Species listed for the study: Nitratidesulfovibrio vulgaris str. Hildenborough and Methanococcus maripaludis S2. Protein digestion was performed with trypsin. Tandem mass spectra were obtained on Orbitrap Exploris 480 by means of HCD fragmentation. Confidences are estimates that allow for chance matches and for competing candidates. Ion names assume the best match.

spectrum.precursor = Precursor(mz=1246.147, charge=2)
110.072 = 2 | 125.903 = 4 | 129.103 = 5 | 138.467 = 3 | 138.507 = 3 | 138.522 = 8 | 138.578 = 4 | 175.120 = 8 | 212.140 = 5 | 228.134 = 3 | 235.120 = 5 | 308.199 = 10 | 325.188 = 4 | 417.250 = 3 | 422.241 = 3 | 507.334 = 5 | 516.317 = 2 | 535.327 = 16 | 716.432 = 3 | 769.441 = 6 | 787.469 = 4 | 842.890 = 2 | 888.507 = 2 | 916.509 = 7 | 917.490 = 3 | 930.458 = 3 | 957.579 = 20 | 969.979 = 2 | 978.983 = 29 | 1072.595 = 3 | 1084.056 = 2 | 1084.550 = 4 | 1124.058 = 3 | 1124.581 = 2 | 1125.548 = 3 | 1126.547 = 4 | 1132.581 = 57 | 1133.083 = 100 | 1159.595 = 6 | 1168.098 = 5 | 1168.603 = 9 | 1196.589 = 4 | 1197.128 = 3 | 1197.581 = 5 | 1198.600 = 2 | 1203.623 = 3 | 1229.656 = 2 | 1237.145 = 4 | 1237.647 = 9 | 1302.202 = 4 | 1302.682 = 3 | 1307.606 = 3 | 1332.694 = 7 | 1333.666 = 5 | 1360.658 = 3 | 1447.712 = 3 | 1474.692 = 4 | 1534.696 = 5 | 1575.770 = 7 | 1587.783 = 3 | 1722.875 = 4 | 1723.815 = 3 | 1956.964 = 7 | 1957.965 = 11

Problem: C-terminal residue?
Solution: Arginine, written R.

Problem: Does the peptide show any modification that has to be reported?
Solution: No.

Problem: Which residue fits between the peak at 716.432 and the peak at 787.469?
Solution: Between the peaks lies a gap of 71.037, matching alanine (A), for which the residue mass is 71.037.

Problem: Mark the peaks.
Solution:
- 175.12: y1
- 417.25: y3
- 516.32: y4
- 716.43: y6
- 787.47: y7
- 957.58: y9
- 1072.60: y10
- 1332.69: y12
- 1447.71: y13
- 1575.77: y15
- 930.46: y17(2+)
- 1956.96: y18
- 978.98: y18(2+)
- 1084.06: y20(2+)
- 1132.58: y21(2+)
- 1168.10: y22(2+)
- 1196.59: y23(2+)
- 228.13: b3
- 325.19: b4
- 422.24: b5
- 535.33: b6
- 769.44: b8
- 916.51: b9
- 1159.60: b12
- 1534.70: b15
- 969.98: y18-H2O(2+)
- 1124.06: y21-NH3(2+)
- 1957.97: b20-H2O
- 129.10: a2
- 507.33: a6
- 888.51: a9
- 1237.15: prec-H2O(2+)
- 1237.65: prec-NH3(2+)
- 235.12: internal PH
- 308.20: internal PPL
- 110.07: immonium H
- 1084.55: y20(2+)+i
- 1133.08: y21(2+)+i
- 1168.60: y22(2+)+i

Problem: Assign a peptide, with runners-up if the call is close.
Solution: VGAPPLPHFGADEMDGLASLVLER
Conf.: 99%

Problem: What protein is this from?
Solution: Molybdopterin-guanine dinucleotide biosynthesis protein B, putative (DVU_0589, Q72EI9, Nitratidesulfovibrio vulgaris), residues 136 to 159.

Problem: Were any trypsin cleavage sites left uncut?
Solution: Missed sites: 0.

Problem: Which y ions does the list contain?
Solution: y1, y3, y4, y6, y7, y9, y10, y12, y13, y15, y17, y18, y20, y21, y22 and y23.

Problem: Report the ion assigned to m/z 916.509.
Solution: m/z 916.509 represents b9, namely the first 9 residues (VGAPPLPHF), charge 1+.